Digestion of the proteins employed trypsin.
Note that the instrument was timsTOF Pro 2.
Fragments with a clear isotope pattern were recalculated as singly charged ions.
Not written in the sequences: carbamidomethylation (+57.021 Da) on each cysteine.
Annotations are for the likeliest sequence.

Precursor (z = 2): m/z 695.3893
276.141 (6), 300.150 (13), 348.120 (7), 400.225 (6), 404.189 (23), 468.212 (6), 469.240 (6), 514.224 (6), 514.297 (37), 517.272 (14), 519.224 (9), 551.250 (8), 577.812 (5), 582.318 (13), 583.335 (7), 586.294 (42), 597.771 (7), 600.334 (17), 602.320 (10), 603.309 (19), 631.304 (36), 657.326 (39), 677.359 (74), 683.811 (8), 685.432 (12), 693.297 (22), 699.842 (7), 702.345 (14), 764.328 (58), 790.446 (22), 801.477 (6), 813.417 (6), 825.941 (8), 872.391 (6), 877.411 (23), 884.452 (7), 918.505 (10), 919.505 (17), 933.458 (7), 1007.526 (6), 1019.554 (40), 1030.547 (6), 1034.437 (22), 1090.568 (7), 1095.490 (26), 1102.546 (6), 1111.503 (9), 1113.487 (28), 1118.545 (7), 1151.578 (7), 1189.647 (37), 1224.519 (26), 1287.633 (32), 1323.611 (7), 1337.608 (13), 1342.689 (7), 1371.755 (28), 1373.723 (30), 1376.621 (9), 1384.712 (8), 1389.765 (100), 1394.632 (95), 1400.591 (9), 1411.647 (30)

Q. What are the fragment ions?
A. y4 at 514.297; y5 +Y at 677.359; y6 +I at 790.446; y7 +Q at 918.505; y8 +T at 1019.554; y9 +A at 1090.568; y10 +V at 1189.647; b6 at 600.334; y3-NH3 at 400.225; b6-H2O at 582.318; p at 1389.765

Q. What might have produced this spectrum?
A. {"ISVATQIYPLER": "99%"}

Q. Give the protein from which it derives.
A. RIKEN cDNA A930007A09 gene (A930007A09Rik, A0A668KM50), residues 298 to 309.

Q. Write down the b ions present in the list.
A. b6.